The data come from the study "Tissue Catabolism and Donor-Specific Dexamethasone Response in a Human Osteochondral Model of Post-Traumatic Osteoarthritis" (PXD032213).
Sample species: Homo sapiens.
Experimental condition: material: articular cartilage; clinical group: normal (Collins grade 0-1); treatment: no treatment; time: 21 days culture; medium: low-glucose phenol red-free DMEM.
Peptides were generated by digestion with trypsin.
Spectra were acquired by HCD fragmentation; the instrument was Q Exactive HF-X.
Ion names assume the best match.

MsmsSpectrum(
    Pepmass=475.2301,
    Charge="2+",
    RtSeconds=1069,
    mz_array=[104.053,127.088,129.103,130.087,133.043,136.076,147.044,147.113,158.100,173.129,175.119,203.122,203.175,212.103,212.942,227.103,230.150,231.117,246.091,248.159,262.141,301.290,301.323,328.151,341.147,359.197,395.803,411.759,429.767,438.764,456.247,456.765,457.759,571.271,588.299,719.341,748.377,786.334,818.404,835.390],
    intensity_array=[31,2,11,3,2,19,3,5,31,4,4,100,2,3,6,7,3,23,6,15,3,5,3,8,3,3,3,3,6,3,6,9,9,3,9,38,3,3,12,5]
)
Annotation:
y1 +K 147.113
y2 +T 248.159
y5 +NPE 588.299
y6 +M 719.341
y7 +V 818.404
b2 +MV 231.117
y1-H2O 129.103
y1-NH3 130.087
y2-H2O 230.150
y3-H2O 359.197
y4-H2O 456.247
y5-NH3 571.271
a2 203.122
internal NP 212.103
internal PE 227.103
internal MN 246.091
internal PET 328.151
internal NPE 341.147
imm. M 104.053
Peptide call: MVMNPETK
How sure: 0.99
Elemental formula: C39H68N10O13S2
Theoretical neutral mass: 948.4409 Da
Precursor error: +5.0 ppm
Intensity explained: 70%
Backbone bonds with an ion: 5 of 7
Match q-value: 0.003
From protein: Cartilage intermediate layer protein 1 (CILP, O75339)
Observed mass: 948.446 Da
Cleavage: one end was not made by the enzyme
Order taken from the database: N4-E6